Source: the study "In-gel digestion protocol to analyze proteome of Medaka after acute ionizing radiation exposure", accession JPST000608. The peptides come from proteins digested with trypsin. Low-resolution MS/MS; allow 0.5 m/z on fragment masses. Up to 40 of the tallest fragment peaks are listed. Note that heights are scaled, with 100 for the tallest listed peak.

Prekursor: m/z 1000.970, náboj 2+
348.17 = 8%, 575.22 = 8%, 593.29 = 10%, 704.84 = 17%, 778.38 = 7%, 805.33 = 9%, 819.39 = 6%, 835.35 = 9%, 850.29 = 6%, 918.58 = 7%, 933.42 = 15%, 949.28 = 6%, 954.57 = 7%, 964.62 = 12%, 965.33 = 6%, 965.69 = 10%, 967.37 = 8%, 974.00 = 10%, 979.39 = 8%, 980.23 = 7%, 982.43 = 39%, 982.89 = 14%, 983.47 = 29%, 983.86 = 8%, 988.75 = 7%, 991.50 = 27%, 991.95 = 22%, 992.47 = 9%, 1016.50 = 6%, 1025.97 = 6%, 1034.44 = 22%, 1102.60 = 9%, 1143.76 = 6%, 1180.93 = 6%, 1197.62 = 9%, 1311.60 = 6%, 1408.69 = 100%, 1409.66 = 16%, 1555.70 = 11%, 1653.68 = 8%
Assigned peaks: 348.17 (y4), 575.22 (b5-H2O), 593.29 (b5), 704.84 (y13++), 778.38 (y14++), 805.33 (y8), 835.35 (y15++), 933.42 (y9), 949.28 (b8-H2O), 967.37 (b8), 991.95 (precursor-H2O++), 1016.50 (y10-H2O), 1034.44 (y10), 1197.62 (y11), 1311.60 (y12), 1408.69 (y13), 1409.66 (y13 isotope), 1555.70 (y14), 1653.68 (b14)
Suggested sequence: MTVNFPNYTQTNEISGGK
Certainty: almost certain, 99%
Elemental formula: C86H133N23O30S
Bonds covered: 9 of 17
Order not fixed by the main ion series: M1-V3, T11-I14, S15-K18